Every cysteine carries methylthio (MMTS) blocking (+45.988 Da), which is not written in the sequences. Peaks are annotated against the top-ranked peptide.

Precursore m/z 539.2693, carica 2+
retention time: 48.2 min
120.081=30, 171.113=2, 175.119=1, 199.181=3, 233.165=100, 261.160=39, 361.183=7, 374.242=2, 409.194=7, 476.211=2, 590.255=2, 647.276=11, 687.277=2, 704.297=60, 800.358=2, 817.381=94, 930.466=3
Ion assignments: 175.12 (y1) | 361.18 (y3) | 476.21 (y4) | 590.26 (y5) | 647.28 (y6) | 704.30 (y7) | 817.38 (y8) | 409.19 (y8++) | 930.47 (y9) | 261.16 (b2) | 374.24 (b3) | 687.28 (y7-NH3) | 800.36 (y8-NH3) | 233.17 (a2) | 171.11 (internal LG) | 120.08 (imm(F))
Candidate: FILGGNDEGR
How sure: leaning
Competing matches: FILGGNDDAR - doubtful
More than one sequence is compatible with the scan.
Precursor neutral mass: 1076.524 Da

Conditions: The sample was prepared from Paramecium triaurelia. Sample conditions: strain: 51; material: whole cells; time: about 1.5 h before onset of autogamy; extract: anti-FLAG immunoprecipitation. The peptides come from proteins digested with trypsin. MS instrument: LTQ Orbitrap Elite.